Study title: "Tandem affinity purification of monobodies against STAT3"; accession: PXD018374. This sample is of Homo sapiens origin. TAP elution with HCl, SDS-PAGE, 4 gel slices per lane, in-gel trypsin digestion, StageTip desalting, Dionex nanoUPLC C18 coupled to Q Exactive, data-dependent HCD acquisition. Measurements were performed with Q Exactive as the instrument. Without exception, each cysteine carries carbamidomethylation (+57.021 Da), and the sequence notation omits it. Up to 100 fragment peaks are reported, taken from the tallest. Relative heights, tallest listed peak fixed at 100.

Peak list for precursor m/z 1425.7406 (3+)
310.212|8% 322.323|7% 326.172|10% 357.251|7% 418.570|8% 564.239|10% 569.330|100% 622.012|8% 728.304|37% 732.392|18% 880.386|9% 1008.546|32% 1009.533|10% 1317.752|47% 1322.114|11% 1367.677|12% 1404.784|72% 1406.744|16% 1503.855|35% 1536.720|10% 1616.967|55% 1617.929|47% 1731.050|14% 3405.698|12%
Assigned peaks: nothing assigned
What it could be: unknown
Neutral mass: 4274.200 Da